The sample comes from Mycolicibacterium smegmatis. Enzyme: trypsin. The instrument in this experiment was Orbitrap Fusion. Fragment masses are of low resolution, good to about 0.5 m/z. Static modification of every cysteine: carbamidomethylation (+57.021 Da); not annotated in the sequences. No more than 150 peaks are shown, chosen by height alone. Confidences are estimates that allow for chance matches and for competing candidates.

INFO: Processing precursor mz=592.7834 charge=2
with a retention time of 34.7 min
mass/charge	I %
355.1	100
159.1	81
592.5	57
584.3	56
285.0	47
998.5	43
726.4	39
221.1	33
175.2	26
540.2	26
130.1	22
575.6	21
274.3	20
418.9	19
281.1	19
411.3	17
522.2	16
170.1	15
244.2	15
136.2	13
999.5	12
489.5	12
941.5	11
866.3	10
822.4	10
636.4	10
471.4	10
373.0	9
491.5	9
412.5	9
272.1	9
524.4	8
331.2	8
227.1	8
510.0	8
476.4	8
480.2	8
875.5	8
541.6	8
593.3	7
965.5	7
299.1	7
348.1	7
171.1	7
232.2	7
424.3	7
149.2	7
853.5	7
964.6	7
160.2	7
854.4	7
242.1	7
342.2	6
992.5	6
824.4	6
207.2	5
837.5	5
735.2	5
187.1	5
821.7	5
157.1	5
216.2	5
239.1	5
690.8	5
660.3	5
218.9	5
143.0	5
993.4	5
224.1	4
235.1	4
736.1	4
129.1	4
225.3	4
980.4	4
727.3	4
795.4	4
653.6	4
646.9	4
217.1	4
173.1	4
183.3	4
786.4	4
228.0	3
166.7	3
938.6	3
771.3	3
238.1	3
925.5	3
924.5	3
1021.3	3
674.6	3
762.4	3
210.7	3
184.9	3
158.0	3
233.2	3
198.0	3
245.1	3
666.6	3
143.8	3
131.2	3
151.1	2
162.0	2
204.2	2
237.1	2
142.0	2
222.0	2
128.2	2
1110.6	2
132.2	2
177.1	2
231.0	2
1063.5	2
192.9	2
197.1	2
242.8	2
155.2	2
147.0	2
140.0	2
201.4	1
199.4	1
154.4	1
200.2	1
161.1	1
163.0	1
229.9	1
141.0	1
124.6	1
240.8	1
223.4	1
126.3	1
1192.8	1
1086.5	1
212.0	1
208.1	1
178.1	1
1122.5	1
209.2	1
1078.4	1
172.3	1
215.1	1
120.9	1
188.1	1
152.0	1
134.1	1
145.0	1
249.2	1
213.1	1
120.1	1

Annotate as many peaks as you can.
  175.2 y1
  274.3 y2
  411.3 y3
  540.2 y4
  726.4 y5
  941.5 y7
  471.4 y7^2
  998.5 y8
  244.2 b2
  331.2 b3
  522.2 y4-H2O
  837.5 y6-NH3
  418.9 y6-H2O^2
  924.5 y7-NH3
  992.5 b8-H2O
  216.2 a2
  727.3 y5 M+1
  999.5 y8 M+1

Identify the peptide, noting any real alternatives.
WGSQWEHVR [99%]